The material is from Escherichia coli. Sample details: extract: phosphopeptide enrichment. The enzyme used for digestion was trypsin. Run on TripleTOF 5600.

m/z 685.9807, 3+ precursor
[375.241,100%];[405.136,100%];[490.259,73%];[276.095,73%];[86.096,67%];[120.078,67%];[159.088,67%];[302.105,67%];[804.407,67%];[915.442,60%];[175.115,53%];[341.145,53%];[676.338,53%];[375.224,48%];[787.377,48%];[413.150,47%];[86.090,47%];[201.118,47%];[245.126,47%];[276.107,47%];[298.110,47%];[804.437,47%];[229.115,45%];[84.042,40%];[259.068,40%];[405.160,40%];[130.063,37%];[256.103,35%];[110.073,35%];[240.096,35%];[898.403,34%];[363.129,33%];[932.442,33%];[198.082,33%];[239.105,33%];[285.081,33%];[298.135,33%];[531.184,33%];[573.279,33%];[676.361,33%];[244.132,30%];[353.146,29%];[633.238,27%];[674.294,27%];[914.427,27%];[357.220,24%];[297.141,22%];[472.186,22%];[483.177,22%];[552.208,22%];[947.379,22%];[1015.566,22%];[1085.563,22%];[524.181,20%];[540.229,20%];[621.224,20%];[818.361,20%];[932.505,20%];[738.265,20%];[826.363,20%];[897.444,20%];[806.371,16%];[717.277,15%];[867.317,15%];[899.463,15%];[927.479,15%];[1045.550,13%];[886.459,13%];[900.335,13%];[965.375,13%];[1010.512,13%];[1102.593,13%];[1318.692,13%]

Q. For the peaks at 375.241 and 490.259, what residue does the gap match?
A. Observed 115.018, residue mass 115.027, matched to aspartate (D).

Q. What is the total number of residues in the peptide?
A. Residue count: 16.

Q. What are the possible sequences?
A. M(ox)QEWFESGLQQWDISR - confident, 99%

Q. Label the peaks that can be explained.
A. 375.241 = y3, 405.136 = b3, 490.259 = y4, 276.095 = b2, 86.096 = immonium L/I, 120.078 = immonium F, 159.088 = immonium W, 804.407 = y6, 915.442 = y7-17, 175.115 = y1, 341.145 = b3-64, 676.338 = y5, 787.377 = y6-17, 245.126 = y2-17, 259.068 = b2-17, 932.442 = y7, 674.294 = b5-64, 914.427 = y7-18, 357.220 = y3-18, 947.379 = b8-64, 867.317 = b6, 1045.550 = y8